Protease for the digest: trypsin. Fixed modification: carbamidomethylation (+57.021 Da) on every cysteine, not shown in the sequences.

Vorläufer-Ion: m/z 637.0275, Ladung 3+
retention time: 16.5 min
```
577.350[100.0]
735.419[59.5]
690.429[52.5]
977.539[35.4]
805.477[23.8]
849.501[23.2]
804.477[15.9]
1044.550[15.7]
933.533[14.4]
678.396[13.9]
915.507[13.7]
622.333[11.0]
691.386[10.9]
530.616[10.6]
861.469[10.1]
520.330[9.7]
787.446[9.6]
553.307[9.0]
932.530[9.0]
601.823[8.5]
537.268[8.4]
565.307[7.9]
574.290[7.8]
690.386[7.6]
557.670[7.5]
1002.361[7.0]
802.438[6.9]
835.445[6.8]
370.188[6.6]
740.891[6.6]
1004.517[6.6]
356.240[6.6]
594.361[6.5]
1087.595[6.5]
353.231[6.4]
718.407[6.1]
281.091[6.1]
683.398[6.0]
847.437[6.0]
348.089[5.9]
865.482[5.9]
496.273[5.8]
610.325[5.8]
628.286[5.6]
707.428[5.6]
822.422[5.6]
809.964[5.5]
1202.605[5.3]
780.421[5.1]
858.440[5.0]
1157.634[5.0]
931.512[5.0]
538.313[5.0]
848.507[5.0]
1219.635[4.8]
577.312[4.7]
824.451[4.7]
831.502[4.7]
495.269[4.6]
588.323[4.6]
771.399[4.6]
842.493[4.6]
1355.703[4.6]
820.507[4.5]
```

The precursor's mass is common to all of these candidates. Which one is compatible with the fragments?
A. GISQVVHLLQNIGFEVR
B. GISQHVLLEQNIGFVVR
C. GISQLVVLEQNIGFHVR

It's B: GISQHVLLEQNIGFVVR.

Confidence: very high, 99%
Assignments: 520.33 [y4] | 577.35 [y5] | 690.43 [y6] | 804.48 [y7] | 932.53 [y8] | 622.33 [b6] | 735.42 [b7] | 848.51 [b8] | 977.54 [b9] | 553.31 [b10^2+] | 1219.64 [b11] | 610.33 [b11^2+] | 787.45 [y7-NH3] | 915.51 [y8-NH3] | 1044.55 [y9-NH3] | 1157.63 [y10-NH3] | 861.47 [y15-NH3^2+] | 1087.60 [b10-H2O] | 1202.61 [b11-NH3] | 601.82 [b11-NH3^2+] | 707.43 [a7] | 820.51 [a8]